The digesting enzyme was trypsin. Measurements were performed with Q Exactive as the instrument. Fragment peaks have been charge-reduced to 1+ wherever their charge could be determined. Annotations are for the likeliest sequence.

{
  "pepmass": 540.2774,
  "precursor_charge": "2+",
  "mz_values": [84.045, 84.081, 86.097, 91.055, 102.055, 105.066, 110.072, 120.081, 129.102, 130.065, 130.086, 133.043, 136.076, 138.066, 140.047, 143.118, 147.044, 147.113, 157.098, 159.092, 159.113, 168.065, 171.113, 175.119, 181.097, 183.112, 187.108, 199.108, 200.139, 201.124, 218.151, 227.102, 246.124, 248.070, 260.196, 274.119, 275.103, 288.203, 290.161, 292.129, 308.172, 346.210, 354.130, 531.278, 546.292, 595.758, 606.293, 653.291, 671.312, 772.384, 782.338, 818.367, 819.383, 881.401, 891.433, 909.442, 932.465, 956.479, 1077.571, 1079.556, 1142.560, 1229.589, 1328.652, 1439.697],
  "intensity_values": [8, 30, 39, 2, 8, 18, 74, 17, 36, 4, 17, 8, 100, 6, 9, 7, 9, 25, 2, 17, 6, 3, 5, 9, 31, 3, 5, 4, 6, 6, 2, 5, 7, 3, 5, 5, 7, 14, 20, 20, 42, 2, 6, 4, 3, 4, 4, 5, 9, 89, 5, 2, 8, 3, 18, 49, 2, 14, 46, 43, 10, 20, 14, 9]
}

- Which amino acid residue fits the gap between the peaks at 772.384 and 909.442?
  The step is 137.058; histidine (H) has residue mass 137.059 and matches it.

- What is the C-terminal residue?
  R = arginine.

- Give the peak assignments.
  84.045,E-H2O immonium
86.097,L/I immonium
102.055,E immonium
110.072,H immonium
143.118,a(2)+
171.113,b(2)+
175.119,y(1)+
288.203,y(2)+
290.161,b(3)-H2O+
308.172,b(3)+
546.292,y(4)+
772.384,y(6)+
891.433,y(7)-H2O+
909.442,y(7)+

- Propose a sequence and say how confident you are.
  #1 AVHPEEELR (confident, 99%)